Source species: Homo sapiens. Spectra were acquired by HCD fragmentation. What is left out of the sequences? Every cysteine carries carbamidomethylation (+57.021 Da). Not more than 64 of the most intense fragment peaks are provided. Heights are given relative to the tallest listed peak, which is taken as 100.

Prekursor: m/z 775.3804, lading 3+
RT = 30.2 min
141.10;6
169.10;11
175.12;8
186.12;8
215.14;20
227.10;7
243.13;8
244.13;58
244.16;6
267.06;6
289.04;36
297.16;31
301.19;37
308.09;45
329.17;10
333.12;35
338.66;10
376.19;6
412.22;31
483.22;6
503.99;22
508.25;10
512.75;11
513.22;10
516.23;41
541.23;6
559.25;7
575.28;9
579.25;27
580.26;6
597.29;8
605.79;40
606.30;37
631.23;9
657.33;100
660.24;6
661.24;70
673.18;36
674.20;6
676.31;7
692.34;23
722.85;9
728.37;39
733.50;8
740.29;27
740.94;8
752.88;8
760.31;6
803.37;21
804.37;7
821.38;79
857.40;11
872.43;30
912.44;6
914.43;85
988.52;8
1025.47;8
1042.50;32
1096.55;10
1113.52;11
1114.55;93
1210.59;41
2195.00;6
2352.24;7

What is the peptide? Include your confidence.
ELPGSHAEPPVPAQGEAPGEQAR
Match confidence: 0.99

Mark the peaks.
175.12 y1; 657.33 y6; 329.17 y6++; 728.37 y7; 857.40 y8; 914.43 y9; 1042.50 y10; 1113.52 y11; 1210.59 y12; 605.79 y12++; 243.13 b2; 692.34 b7; 821.38 b8; 508.25 b10++; 1114.55 b11; 606.30 b12++; 1025.47 y10-NH3; 512.75 y10-H2O++; 912.44 y18-NH3++; 803.37 b8-H2O; 1096.55 b11-H2O; 597.29 b12-H2O++; 215.14 a2; 141.10 internal PA-CO; 169.10 internal PA; 227.10 internal EP; 297.16 internal PAQ; 579.25 internal PGSHAE

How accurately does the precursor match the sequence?
The deviation from the calculated m/z of 775.3804 is 0.0 ppm.

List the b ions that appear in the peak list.
b2, b7, b8, b10, b11 and b12.

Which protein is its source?
Eukaryotic translation initiation factor 3 subunit B (EIF3B, P55884), residues 91 to 113.

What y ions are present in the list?
y1, y6, y7, y8, y9, y10, y11 and y12.